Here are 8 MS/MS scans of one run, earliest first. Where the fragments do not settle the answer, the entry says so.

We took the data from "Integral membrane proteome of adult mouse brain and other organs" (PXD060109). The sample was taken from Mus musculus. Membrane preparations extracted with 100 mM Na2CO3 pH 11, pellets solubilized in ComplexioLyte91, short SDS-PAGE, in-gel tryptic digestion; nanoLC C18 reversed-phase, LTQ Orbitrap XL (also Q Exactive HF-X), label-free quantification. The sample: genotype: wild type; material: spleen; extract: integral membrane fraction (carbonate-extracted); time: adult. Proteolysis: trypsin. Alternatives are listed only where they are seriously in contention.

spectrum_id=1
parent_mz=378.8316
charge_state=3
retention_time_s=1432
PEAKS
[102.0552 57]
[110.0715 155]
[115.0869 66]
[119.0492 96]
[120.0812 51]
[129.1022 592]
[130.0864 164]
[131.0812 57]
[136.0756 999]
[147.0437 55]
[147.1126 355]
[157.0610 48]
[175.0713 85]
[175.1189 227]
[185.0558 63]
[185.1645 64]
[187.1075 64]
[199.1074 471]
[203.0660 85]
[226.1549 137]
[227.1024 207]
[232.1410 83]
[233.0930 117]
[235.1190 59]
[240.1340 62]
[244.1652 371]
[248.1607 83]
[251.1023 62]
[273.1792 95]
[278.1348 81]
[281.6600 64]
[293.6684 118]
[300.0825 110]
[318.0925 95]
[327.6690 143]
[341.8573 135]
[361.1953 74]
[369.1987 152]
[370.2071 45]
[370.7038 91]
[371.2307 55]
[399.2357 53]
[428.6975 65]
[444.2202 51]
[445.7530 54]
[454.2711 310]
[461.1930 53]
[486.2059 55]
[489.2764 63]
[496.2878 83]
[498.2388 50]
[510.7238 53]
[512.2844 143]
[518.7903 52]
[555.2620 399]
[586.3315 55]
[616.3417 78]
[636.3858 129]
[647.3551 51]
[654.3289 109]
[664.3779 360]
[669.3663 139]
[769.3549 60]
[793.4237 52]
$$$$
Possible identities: {"YDSDVGEH[+57.0215]R": "75%"}
Neutral mass: 1133.473 Da
Assignments:
175.1189 y1
369.1987 y2
498.2388 y3
555.2620 y4
278.1348 y4 2+
654.3289 y5
327.6690 y5 2+
769.3549 y6
428.6975 y7 2+
486.2059 y8 2+
251.1023 a2
300.0825 internal DSD-H2O
318.0925 internal DSD
102.0552 immonium E
110.0715 immonium H
136.0756 immonium Y

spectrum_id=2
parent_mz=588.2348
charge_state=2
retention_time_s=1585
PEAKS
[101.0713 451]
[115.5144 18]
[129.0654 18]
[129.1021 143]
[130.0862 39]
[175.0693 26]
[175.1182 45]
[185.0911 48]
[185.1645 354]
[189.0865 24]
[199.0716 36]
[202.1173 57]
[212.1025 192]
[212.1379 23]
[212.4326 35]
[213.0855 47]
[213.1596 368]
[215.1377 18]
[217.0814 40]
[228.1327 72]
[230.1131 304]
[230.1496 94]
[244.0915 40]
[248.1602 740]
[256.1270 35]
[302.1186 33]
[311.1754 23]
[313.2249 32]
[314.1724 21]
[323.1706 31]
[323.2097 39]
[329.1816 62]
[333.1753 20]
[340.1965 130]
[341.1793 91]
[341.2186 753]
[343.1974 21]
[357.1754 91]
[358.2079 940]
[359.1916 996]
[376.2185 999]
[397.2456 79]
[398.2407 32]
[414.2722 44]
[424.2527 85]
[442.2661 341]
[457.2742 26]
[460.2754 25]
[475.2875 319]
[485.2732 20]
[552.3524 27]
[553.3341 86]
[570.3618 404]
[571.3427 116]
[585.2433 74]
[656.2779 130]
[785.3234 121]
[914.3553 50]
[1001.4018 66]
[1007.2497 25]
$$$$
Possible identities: {"SSSEEASC[+57.0215]YR": "90%"}
Modified residues: carbamidomethylation on C8; Formula: C45H70N14O21S; Precursor error: -0.9 ppm; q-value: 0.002; Taxon: Mus musculus; Neutral mass: 1174.455 Da; Cleavage: one end was not made by the enzyme; Stretches of unproven order: S7-Y9
Assignments:
175.1182 y1
585.2433 y4
656.2779 y5
785.3234 y6
914.3553 y7
1001.4018 y8
175.0693 b2
244.0915 b3-H2O

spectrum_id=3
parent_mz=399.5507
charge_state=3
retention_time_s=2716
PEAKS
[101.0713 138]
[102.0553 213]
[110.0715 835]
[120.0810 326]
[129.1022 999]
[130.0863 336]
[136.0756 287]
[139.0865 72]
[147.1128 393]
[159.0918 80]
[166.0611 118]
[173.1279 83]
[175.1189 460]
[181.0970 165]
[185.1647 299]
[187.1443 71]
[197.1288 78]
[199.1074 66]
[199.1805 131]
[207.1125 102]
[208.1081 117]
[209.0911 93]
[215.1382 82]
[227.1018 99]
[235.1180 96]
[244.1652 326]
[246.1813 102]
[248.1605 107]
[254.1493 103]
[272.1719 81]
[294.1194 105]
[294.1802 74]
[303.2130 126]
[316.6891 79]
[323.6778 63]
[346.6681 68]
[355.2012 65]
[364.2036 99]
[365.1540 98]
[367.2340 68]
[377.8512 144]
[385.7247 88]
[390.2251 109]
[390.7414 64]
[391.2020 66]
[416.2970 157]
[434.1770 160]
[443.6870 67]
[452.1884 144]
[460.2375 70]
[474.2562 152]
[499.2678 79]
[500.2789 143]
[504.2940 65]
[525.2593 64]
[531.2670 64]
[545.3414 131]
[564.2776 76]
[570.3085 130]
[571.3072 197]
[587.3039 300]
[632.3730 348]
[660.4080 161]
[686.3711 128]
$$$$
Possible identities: {"[+27.9949]-HQASISELKR": "90%"}
Modified residues: formylation on the N-terminus; Formula: C50H85N17O17; Precursor error: -0.6 ppm; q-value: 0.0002; Taxon: Mus musculus; Neutral mass: 1195.630 Da; Stretches of unproven order: none
Assignments:
175.1189 y1
303.2130 y2
416.2970 y3
545.3414 y4
632.3730 y5
316.6891 y5 2+
166.0611 b1
294.1194 b2
365.1540 b3
452.1884 b4
434.1770 b4-H2O
101.0713 immonium Q
102.0553 immonium E
110.0715 immonium H

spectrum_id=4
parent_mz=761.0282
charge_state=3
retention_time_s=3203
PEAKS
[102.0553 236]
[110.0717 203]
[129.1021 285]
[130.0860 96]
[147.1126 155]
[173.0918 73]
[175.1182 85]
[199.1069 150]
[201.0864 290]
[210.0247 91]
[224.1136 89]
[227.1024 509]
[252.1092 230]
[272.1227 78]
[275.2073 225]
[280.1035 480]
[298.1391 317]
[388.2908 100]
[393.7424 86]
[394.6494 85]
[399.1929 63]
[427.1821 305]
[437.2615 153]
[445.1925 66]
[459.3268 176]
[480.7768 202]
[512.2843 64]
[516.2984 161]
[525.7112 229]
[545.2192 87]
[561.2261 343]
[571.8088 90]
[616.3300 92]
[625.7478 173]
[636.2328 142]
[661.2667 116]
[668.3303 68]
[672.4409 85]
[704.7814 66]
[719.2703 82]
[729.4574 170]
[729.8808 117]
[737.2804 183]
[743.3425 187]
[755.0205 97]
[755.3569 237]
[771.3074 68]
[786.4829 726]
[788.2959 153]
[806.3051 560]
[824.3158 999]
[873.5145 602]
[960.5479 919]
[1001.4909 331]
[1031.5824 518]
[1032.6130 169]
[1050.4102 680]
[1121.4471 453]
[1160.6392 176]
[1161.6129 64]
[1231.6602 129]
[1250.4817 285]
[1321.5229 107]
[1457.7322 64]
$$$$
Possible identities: {"[+27.9949]-NHPGSDTSPEAEASSGGGGVALKK": "90%"}
Modified residues: formylation on the N-terminus; Formula: C93H149N29O38; Precursor error: +0.4 ppm; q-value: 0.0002; Taxon: Mus musculus; Neutral mass: 2280.063 Da; Stretches of unproven order: N1-H2, P3-D6, P9-E10, G18-V20
Assignments:
147.1126 y1
275.2073 y2
388.2908 y3
459.3268 y4
672.4409 y7
729.4574 y8
786.4829 y9
393.7424 y9 2+
873.5145 y10
437.2615 y10 2+
960.5479 y11
480.7768 y11 2+
1031.5824 y12
516.2984 y12 2+
1160.6392 y13
1231.6602 y14
616.3300 y14 2+
1001.4909 y22 2+
280.1035 b2
636.2328 b6
737.2804 b7
824.3158 b8
1050.4102 b10
525.7112 b10 2+
1121.4471 b11
561.2261 b11 2+
1250.4817 b12
625.7478 b12 2+
1321.5229 b13
661.2667 b13 2+
704.7814 b14 2+
129.1021 y1-H2O
130.0860 y1-NH3
571.8088 y13-H2O 2+
719.2703 b7-H2O
806.3051 b8-H2O
252.1092 a2
755.0205 parent-H2O 3+
755.3569 parent-NH3 3+
173.0918 internal EA-CO
199.1069 internal PE-CO
201.0864 internal EA
227.1024 internal PE
272.1227 internal AEA
298.1391 internal PEA
427.1821 internal PEAE
545.2192 internal PGSDTS
102.0553 immonium E
110.0717 immonium H

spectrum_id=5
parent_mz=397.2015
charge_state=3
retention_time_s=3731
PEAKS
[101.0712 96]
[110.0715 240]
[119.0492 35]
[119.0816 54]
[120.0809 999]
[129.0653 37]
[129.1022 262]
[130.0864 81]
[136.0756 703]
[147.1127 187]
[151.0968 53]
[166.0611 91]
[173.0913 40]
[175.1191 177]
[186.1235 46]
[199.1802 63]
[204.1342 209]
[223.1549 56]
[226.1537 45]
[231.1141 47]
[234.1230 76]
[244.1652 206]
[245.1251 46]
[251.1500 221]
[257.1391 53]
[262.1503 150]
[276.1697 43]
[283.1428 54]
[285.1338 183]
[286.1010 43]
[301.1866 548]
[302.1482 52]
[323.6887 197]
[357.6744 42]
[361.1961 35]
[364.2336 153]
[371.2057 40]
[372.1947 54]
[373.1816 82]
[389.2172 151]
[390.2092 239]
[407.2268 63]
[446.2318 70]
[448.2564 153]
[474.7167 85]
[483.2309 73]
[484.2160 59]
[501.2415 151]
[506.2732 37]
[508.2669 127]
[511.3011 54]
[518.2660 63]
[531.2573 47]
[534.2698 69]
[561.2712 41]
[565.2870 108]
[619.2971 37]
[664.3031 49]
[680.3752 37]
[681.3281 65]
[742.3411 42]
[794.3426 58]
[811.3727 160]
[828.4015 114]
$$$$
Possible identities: {"FKN[+0.9840]STYFPGK": "90%"}
Modified residues: deamidation on N3; Formula: C57H80N12O16; Precursor error: +1.0 ppm; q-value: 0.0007; Taxon: Mus musculus; Neutral mass: 1188.583 Da; Stretches of unproven order: F1-K2, N3-Y6
Assignments:
147.1127 y1
204.1342 y2
301.1866 y3
151.0968 y3 2+
448.2564 y4
276.1697 b2
742.3411 b6
129.1022 y1-H2O
130.0864 y1-NH3
186.1235 y2-H2O
561.2712 b5-H2O
302.1482 internal FPG
120.0809 immonium F
136.0756 immonium Y

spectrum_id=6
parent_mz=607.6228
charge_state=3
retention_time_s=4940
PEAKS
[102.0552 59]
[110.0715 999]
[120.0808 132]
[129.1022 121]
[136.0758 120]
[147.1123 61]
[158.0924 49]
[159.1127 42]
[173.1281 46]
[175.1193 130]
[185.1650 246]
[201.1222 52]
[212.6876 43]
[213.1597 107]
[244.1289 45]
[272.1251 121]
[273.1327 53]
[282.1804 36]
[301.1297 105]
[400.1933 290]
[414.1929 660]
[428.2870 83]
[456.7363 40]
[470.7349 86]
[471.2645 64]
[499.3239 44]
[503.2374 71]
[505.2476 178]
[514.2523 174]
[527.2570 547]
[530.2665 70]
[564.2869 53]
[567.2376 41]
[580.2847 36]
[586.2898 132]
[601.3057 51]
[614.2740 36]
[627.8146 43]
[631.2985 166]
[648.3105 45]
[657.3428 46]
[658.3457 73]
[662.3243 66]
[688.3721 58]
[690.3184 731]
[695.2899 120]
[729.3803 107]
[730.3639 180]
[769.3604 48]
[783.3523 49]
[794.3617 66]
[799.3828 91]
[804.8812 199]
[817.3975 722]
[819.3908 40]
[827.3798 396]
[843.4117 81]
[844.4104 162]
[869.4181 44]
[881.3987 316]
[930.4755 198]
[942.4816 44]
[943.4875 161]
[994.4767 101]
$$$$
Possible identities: {"[+27.9949]-NRLDYHISVQNM[+15.9949]MR": "45%", "[+27.9949]-NRLDYHISVQNMM[+15.9949]R": "40%"}
Taxon: Mus musculus; Neutral mass: 1819.847 Da
Assignments for the leading candidate:
175.1193 y1
567.2376 y4
695.2899 y5
794.3617 y6
881.3987 y7
994.4767 y8
527.2570 b4
690.3184 b5
827.3798 b6
414.1929 b6 2+
470.7349 b7 2+
514.2523 b8 2+
627.8146 b10 2+
158.0924 y1-NH3
503.2374 y4-CH4SO
631.2985 y5-CH4SO
730.3639 y6-CH4SO
817.3975 y7-CH4SO
930.4755 y8-CH4SO
505.2476 b8-H2O 2+
662.3243 a5
799.3828 a6
586.2898 parent-CH4SO 3+
173.1281 internal IS-CO
201.1222 internal IS
273.1327 internal YH-CO
301.1297 internal YH
110.0715 immonium H
136.0758 immonium Y

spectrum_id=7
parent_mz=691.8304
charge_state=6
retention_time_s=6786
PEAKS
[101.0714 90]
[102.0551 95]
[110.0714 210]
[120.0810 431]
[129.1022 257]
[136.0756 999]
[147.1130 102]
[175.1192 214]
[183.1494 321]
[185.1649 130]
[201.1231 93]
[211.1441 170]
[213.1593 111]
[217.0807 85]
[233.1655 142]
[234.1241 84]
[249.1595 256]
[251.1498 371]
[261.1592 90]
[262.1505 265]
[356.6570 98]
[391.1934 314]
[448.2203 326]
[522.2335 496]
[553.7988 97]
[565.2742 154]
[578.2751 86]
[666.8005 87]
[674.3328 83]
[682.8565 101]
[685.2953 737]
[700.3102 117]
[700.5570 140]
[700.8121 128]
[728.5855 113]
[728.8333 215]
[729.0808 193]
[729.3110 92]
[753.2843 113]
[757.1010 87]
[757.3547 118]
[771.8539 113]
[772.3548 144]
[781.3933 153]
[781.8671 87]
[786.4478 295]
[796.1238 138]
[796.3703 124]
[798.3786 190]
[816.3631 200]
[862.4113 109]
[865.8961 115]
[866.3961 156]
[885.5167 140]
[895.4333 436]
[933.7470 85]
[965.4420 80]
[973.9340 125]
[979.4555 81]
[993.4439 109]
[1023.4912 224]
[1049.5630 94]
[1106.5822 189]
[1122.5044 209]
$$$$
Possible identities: {"LHGEQM[+15.9949]ASYFGHSVAVTDVN[+0.9840]GDGRHDLLVGAPLYMESR": "90%"}
Modified residues: oxidation on M6 and deamidation on N20; Formula: C179H273N51O59S2; Precursor error: +0.4 ppm; Taxon: Mus musculus; Neutral mass: 4144.939 Da; Stretches of unproven order: L1-H2, G3-Q5, A7-A15, T17-D18, V19-V29, G30-A31
Assignments:
175.1192 y1
262.1505 y2
391.1934 y3
522.2335 y4
685.2953 y5
798.3786 y6
895.4333 y7
448.2203 y7 2+
1023.4912 y9
251.1498 b2
565.2742 b5
356.6570 b6 2+
816.3631 b15 2+
865.8961 b16 2+
973.9340 b18 2+
183.1494 internal PL-CO
185.1649 internal LV-CO
201.1231 internal VT
211.1441 internal PL
213.1593 internal LV
217.0807 internal TD
101.0714 immonium Q
102.0551 immonium E
110.0714 immonium H
120.0810 immonium F
136.0756 immonium Y
866.3961 b16 2+ isotope

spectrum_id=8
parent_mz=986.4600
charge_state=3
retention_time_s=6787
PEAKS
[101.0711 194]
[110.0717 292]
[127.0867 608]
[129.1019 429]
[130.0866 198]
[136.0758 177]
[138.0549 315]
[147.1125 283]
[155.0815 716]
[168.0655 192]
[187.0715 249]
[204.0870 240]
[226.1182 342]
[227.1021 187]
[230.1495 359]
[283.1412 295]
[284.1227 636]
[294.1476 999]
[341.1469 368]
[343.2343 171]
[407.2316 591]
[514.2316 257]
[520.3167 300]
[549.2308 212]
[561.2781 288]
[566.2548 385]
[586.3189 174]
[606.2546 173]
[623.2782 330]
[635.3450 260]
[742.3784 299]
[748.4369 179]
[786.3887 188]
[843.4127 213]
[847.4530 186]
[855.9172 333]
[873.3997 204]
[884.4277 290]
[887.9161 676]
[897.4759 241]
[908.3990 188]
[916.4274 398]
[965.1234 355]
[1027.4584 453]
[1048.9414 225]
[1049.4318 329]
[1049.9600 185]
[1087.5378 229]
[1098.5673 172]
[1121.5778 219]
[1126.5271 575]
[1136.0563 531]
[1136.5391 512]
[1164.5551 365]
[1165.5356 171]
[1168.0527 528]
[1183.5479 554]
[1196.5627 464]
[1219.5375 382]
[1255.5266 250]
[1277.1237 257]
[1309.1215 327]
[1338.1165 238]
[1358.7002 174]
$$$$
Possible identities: {"GPEGPQGPP[+15.9949]GHVGPP[+15.9949]GP[+15.9949]DEC[+57.0215]EILDIIM[+15.9949]K": "35%", "GPEGPQGPP[+15.9949]GHVGP[+15.9949]P[+15.9949]GPDEC[+57.0215]EILDIIM[+15.9949]K": "35%"}
Neutral mass: 2956.358 Da
Assignments for the leading candidate:
147.1125 y1
294.1476 y2
407.2316 y3
520.3167 y4
635.3450 y5
748.4369 y6
887.9161 y15 2+
916.4274 y16 2+
1168.0527 y21 2+
1196.5627 y22 2+
1309.1215 y24 2+
155.0815 b2
284.1227 b3
341.1469 b4
566.2548 b6
623.2782 b7
1027.4584 b11
514.2316 b11 2+
1126.5271 b12
1183.5479 b13
1048.9414 b21 2+
1219.5375 b24 2+
129.1019 y1-H2O
130.0866 y1-NH3
230.1495 y2-CH4SO
343.2343 y3-CH4SO
855.9172 y15-CH4SO 2+
884.4277 y16-CH4SO 2+
1136.0563 y21-CH4SO 2+
1164.5551 y22-CH4SO 2+
1277.1237 y24-CH4SO 2+
549.2308 b6-NH3
606.2546 b7-NH3
1165.5356 b13-H2O
127.0867 a2
965.1234 parent-CH4SO 3+
187.0715 internal EG
226.1182 internal PQ
227.1021 internal PE
283.1412 internal GPQ
561.2781 internal PP[+15.9949]GHVG
101.0711 immonium Q
110.0717 immonium H